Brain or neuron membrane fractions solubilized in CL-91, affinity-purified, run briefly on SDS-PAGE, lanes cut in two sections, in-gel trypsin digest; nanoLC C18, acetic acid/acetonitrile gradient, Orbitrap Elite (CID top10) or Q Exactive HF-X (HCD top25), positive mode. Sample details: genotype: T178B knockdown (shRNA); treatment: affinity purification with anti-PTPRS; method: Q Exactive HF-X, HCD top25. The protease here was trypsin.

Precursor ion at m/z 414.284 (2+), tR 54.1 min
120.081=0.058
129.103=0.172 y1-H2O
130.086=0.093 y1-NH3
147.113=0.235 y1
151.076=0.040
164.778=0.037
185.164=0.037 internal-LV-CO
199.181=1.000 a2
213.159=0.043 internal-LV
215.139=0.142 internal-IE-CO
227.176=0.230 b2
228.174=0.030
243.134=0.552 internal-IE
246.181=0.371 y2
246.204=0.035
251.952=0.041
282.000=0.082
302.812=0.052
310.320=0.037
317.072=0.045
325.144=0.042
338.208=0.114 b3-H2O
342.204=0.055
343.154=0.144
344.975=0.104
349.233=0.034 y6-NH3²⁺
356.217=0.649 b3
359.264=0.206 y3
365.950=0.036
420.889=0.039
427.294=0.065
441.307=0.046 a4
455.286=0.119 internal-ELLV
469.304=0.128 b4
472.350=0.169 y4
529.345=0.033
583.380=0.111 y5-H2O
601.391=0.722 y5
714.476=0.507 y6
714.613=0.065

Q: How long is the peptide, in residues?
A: It contains 7 residues.

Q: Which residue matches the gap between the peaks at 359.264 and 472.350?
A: Gap 113.086: leucine or isoleucine (L/I), residue mass 113.084.

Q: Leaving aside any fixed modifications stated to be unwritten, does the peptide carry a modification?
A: Modifications to report: none.

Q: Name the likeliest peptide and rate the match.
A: LIELLVK
Match probability: 99%

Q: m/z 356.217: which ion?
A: mz=356.217; ion=b3; description=the first 3 residues (LIE), charge 1+

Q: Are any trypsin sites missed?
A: Missed sites: 0.